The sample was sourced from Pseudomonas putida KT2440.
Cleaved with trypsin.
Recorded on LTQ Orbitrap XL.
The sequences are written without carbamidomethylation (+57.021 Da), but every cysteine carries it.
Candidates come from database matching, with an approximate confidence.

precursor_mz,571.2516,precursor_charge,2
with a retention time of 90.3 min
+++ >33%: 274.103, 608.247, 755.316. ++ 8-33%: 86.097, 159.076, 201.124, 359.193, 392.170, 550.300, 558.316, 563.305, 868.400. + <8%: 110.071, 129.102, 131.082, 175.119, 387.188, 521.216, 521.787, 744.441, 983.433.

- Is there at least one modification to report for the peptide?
  No reportable modification.

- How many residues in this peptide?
  Residues: 10.

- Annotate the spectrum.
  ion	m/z
b3	274.103
y6	755.316
y5	608.247
L/I immonium	86.097
b2	159.076
a4	359.193
y3	392.170
y7	868.400
y1	175.119
a2	131.082
y4	521.216
y8	983.433
b4	387.188

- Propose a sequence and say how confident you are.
    TGDIFSEGCR 99%

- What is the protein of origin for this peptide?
  3-isopropylmalate dehydrogenase (leuB, Q88LE5), residues 333 to 342.

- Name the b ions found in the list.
  b2, b3 and b4.

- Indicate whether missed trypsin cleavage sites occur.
  None were missed.

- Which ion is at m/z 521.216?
  At m/z 521.216 the ion is y4, which denotes the last 4 residues (EGCR), charge 1+.